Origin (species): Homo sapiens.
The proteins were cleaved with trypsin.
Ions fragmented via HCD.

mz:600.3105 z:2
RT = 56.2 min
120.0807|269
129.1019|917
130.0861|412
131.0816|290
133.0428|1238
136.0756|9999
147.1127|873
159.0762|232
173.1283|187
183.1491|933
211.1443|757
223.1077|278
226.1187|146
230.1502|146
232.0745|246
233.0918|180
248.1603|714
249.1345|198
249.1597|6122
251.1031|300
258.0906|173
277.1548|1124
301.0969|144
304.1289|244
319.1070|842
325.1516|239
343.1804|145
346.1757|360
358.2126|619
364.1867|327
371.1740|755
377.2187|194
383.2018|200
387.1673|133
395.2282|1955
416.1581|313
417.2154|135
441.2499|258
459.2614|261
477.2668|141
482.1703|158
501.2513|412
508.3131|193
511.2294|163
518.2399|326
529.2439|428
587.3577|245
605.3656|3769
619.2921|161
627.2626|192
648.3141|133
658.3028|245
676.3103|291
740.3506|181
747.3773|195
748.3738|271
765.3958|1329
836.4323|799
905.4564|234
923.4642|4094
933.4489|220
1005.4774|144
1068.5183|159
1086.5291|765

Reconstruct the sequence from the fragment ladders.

Taking the precursor at m/z 600.3105 with its charge of 2+, we get a neutral mass of 1198.606 Da.

From a start of water plus a proton (19.018), the y ions read from the C-terminal end:
y1 147.1127: +128.0949 = K
y2 248.1603: +101.0476 = T
y3 395.2282: +147.0679 = F
y4 508.3131: +113.0849 = L/I
y5 605.3656: +97.0525 = P
y6 765.3958: +160.0302 = C(+57.02)
y7 836.4323: +71.0365 = A
y8 923.4642: +87.0319 = S
y9 1086.5291: +163.0649 = Y
Gap from the last y ion to MH+: 113.08 = L/I

The b-ion series, read from the N-terminus, with a start of 1.007 (one proton):
b2 277.1548: +276.1475 = possibly L/I + Y (order not shown)
b3 364.1867: +87.0319 = S

The match is LYSAC(cam)PIFTK (calculated mass 1198.606 Da). Caveat: nothing in these steps tells L from I.

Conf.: 0.99
Marked peaks: 147.1127 -> y1+ | 248.1603 -> y2+ | 395.2282 -> y3+ | 508.3131 -> y4+ | 605.3656 -> y5+ | 765.3958 -> y6+ | 383.2018 -> y6++ | 836.4323 -> y7+ | 923.4642 -> y8+ | 1086.5291 -> y9+ | 277.1548 -> b2+ | 364.1867 -> b3+ | 129.1019 -> y1-H2O+ | 130.0861 -> y1-NH3+ | 230.1502 -> y2-H2O+ | 377.2187 -> y3-H2O+ | 587.3577 -> y5-H2O+ | 748.3738 -> y6-NH3+ | 905.4564 -> y8-H2O+ | 1068.5183 -> y9-H2O+ | 346.1757 -> b3-H2O+ | 417.2154 -> b4-H2O+ | 249.1597 -> a2+ | 131.0816 -> internal-SA-CO | 159.0762 -> internal-SA | 183.1491 -> internal-PI-CO | 211.1443 -> internal-PI | 223.1077 -> internal-YS-CO | 232.0745 -> internal-AC(cam) | 233.0918 -> internal-YS-H2O | 251.1031 -> internal-YS | 258.0906 -> internal-C(cam)P | 301.0969 -> internal-SAC(cam)-H2O | 319.1070 -> internal-SAC(cam) | 358.2126 -> internal-PIF | 371.1740 -> internal-C(cam)PI | 416.1581 -> internal-SAC(cam)P | 459.2614 -> internal-PIFT | 482.1703 -> internal-YSAC(cam) | 518.2399 -> internal-C(cam)PIF | 120.0807 -> F immonium | 133.0428 -> C(cam) immonium | 136.0756 -> Y immonium